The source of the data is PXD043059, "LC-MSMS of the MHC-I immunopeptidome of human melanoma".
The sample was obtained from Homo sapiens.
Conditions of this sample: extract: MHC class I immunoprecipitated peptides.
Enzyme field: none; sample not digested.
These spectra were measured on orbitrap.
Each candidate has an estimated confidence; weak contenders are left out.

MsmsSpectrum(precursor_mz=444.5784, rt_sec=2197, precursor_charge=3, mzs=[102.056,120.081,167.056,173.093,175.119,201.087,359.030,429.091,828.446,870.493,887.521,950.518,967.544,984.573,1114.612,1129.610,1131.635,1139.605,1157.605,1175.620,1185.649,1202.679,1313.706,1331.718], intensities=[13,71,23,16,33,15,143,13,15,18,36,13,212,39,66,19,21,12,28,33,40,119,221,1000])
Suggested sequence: EAFPRARLSER, 99%
Mods: none
Elemental formula: C57H94N20O17
Calculated monoisotopic mass: 1330.7106 Da
Mass error: +2.1 ppm
Matched intensity: 80%
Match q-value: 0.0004
Source protein: DENN domain-containing protein 4B (DENND4B, O75064)
Residues: 280-290
Organism: Homo sapiens
Observed mass: 1330.713 Da
Residues whose order the peaks leave open: R5-R7, L8-E10
Ion assignments: 1331.718 is parent, 967.544 is y8-17, 1202.679 is y10, 120.081 is imm(F), 1114.612 is y9-17, 1185.649 is y10-17, 984.573 is y8, 887.521 is y7, 175.119 is y1, 1157.605 is b10, 1131.635 is y9, 1129.610 is a10, 870.493 is y7-17, 173.093 is a2, 828.446 is b7, 201.087 is b2, 102.056 is a1, 1139.605 is b10-18